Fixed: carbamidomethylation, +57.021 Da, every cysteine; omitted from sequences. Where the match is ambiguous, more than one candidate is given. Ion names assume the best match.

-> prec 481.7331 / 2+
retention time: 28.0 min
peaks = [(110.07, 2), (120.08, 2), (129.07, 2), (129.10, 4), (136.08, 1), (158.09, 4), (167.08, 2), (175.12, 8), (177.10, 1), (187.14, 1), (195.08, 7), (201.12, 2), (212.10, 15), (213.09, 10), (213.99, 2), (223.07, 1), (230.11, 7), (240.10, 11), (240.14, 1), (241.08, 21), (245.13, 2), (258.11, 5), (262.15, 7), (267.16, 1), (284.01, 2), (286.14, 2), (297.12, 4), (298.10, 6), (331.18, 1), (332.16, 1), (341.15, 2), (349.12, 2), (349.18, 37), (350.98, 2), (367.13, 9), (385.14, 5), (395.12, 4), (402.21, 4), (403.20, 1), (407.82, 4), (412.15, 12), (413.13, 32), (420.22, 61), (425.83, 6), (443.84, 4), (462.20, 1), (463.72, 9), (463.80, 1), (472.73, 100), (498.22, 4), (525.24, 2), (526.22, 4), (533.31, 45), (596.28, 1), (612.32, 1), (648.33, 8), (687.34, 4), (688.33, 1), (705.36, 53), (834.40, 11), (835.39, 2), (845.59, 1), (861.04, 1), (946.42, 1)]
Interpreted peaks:
  158.09 y_1-NH3
  175.12 y_1
  230.11 a_2
  240.10 b_2-H2O
  241.08 b_2-NH3
  245.13 y_2-NH3
  258.11 b_2
  262.15 y_2
  267.16 y_5 2+
  286.14 internal GDL
  297.12 b_3-H2O
  298.10 b_3-NH3
  331.18 y_3-H2O
  332.16 y_3-NH3
  349.18 y_3
  402.21 y_4-H2O
  403.20 y_4-NH3
  412.15 b_4-H2O
  413.13 b_4-NH3
  420.22 y_4
  472.73 p-H2O 2+
  525.24 b_5-H2O
  526.22 b_5-NH3
  533.31 y_5
  648.33 y_6
  687.34 y_7-H2O
  688.33 y_7-NH3
  705.36 y_7
  834.40 y_8
Candidate: QEGDLASSR
Assignment confidence: very high
Molecular formula: C37H63N13O17; Mass error: +5.4 ppm; Intensity explained: 80%; Protein match: Exocyst complex component 1 (EXOC1, Q9NV70); Observed mass: 961.452 Da

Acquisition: Sample source (organism): Homo sapiens. Ion dissociation was performed by HCD.